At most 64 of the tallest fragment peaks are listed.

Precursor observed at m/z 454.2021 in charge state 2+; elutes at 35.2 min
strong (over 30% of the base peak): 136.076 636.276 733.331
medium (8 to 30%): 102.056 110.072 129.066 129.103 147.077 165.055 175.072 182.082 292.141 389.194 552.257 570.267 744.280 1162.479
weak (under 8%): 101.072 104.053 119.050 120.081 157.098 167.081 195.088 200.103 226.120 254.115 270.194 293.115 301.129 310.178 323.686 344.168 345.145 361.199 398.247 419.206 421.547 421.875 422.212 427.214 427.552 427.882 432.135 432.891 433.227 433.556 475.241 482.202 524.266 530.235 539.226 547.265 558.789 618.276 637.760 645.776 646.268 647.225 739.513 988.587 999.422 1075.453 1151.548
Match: SSPPGHYY
How sure: 0.99
Could also be: none
Mods: none; Error: +2.7 ppm; Intensity explained: 63%; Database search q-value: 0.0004; From protein: OCIA domain-containing protein 1 (OCIAD1, Q9NX40); Location: 122-129; Protein's organism: Homo sapiens; Precursor neutral mass: 906.390 Da; Stretches of unproven order: none
Ions assigned:
182.082 → y1
345.145 → y2
482.202 → y3
539.226 → y4
636.276 → y5
733.331 → y6
175.072 → b2
254.115 → b3-18
147.077 → a2
195.088 → internal-GH
292.141 → internal-PGH
301.129 → internal-HY
389.194 → internal-PPGH
552.257 → internal-PPGHY
110.072 → immonium H
136.076 → immonium Y

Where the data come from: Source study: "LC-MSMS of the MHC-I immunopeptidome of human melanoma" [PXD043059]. The sample derives from Homo sapiens. The peptides were analyzed without enzymatic digestion. The spectra were recorded on orbitrap.